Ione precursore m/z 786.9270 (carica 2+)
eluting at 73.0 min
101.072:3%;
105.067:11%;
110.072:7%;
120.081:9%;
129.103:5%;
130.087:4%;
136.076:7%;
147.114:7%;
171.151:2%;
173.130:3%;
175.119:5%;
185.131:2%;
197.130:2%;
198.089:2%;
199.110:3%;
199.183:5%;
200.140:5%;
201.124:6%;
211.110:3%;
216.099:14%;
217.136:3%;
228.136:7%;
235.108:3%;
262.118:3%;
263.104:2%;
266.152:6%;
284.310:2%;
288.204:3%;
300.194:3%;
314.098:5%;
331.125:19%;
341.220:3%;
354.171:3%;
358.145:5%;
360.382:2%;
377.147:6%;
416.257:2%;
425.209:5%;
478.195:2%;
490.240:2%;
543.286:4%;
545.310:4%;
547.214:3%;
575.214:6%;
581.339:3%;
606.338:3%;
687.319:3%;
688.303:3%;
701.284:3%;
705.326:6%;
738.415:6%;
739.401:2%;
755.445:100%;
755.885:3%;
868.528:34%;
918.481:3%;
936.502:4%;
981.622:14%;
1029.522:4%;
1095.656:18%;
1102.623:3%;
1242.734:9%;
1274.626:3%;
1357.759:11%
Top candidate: SQDFNLLPIEQLR (confidence 99%)
Mods: none
Formula: C70H113N19O22
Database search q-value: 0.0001
Protein: Isoleucine--tRNA ligase, mitochondrial (ISM1, P48526)
Position in protein: 743-755
Order not shown by the fragments: S1-Q2, P8-I9
Peak labels: {"755.45": "y6", "868.53": "y7", "331.13": "b3", "1095.66": "y9", "981.62": "y8", "216.10": "b2", "1357.76": "y11", "120.08": "imm(F)", "1242.73": "y10", "228.14": "int. NL", "705.33": "b6", "575.21": "b5-NH3", "377.15": "int. DFN", "738.42": "y6-NH3", "200.14": "int. NL-CO", "175.12": "y1", "314.10": "b3-NH3", "545.31": "y4", "262.12": "int. FN", "341.22": "int. NLL", "688.30": "b6-NH3", "101.07": "imm(Q)", "288.20": "y2", "687.32": "b6-H2O", "235.11": "int. DF-CO", "416.26": "y3", "478.20": "b4", "263.10": "int. DF", "198.09": "b2-H2O"}

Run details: The origin of the sample is Saccharomyces cerevisiae. Percoll-gradient purified mitochondria from YPGlyA-grown cells, guanidine lysis, acetone precipitation, tryptic digestion; Evosep One with Orbitrap Exploris 480, DDA positive mode; searches include phosphoadenosine (HKSTY) and phosphorylation variable modifications. Cleavage enzyme: trypsin. Fragmentation method: HCD.